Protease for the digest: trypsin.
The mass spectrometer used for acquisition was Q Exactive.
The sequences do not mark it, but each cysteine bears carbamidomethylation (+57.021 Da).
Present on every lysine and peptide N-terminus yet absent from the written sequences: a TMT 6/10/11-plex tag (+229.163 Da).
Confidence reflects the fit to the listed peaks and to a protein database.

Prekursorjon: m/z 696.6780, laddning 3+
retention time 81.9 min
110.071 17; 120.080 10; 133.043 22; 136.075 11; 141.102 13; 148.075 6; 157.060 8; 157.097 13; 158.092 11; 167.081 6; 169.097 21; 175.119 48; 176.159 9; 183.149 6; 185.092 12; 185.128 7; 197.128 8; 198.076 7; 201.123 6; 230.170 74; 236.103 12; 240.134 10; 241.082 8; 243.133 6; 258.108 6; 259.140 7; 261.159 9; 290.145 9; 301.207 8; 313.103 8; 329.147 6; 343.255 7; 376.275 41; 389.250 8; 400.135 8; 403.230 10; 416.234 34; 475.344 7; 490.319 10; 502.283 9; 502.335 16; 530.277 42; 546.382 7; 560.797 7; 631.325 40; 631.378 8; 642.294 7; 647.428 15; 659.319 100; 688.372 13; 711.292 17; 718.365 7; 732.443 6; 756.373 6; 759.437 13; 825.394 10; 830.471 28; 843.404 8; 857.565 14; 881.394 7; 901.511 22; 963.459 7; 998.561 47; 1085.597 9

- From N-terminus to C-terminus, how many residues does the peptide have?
  17 residues.

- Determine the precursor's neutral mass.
  That works out to 2087.012 Da: (m/z − 1.00728) × 3.

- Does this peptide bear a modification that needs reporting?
  No modification to report.

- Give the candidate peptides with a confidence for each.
  ADNEPSCSPAAQELLTR (near certain)

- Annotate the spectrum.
  - y1, 175.119
- y3, 389.250
- y4, 502.335
- y5, 631.378
- y6, 759.437
- y7, 830.471
- y8, 901.511
- y9, 998.561
- y10, 1085.597
- b1, 301.207
- b2, 416.234
- b3, 530.277
- b4, 659.319
- b5, 756.373
- b6, 843.404
- y1-NH3, 158.092
- y2-NH3, 259.140
- b4-NH3, 642.294
- b6-H2O, 825.394
- a3, 502.283
- a4, 631.325
- int PA-CO, 141.102
- int PS-CO, 157.097
- int PS-H2O, 167.081
- int PA, 169.097
- int PS, 185.092
- int PAA, 240.134
- int EL, 243.133
- int QE, 258.108
- int AQE, 329.147
- imm. C(cam), 133.043
- whole tag, 230.170

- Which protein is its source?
  Protein TANC1 (TANC1, Q9C0D5), residues 125 to 141.

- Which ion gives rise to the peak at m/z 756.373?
  m/z 756.373 is due to b5, that is, the first 5 residues (ADNEP), charge 1+.